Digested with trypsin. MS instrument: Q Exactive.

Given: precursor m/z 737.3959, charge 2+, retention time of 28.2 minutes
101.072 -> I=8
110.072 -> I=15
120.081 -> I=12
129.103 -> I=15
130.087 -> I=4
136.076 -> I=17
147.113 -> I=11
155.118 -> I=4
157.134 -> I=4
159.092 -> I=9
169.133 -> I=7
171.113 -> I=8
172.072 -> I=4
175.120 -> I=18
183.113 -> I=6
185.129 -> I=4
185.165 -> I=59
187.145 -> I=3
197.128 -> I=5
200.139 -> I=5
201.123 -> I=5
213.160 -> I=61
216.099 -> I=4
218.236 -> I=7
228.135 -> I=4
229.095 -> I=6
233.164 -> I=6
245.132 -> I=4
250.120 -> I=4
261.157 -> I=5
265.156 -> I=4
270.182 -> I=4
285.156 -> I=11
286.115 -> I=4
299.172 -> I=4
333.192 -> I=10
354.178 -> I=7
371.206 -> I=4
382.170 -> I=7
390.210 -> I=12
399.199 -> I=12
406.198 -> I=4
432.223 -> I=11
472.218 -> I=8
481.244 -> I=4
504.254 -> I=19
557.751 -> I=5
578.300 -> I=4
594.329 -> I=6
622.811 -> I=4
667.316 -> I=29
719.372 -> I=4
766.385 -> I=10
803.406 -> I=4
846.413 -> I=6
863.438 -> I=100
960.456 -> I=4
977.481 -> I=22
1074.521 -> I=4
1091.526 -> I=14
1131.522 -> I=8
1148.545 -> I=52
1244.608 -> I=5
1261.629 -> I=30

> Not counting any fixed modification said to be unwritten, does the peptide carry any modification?
No reportable modification.

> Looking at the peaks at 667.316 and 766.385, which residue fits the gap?
The spacing comes out at 99.069. That corresponds to valine (V), residue mass 99.068.

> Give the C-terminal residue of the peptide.
R, that is, arginine.

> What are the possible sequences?
IVIGNNPVYNGSAR, near certain, 99%

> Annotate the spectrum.
175.120: y1 | 333.192: y3 | 390.210: y4 | 504.254: y5 | 667.316: y6 | 766.385: y7 | 863.438: y8 | 432.223: y8²⁺ | 977.481: y9 | 1091.526: y10 | 1148.545: y11 | 1261.629: y12 | 213.160: b2 | 846.413: y8-NH3 | 960.456: y9-NH3 | 1131.522: y11-NH3 | 1244.608: y12-NH3 | 622.811: y12-NH3²⁺ | 594.329: b6-NH3 | 185.165: a2 | 169.133: internal PV-CO | 171.113: internal IG | 172.072: internal GN | 197.128: internal PV | 216.099: internal GSA | 229.095: internal NN | 270.182: internal VIG | 285.156: internal IGN | 286.115: internal GNN | 399.199: internal IGNN | 136.076: Y immonium

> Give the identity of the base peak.
m/z 863.438 corresponds to y8, i.e. the last 8 residues (PVYNGSAR), charge 1+.

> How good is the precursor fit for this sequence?
The deviation from the calculated m/z of 737.3941 is +2.5 ppm.

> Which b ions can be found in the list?
b2.

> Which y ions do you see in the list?
y1, y3, y4, y5, y6, y7, y8, y9, y10, y11 and y12.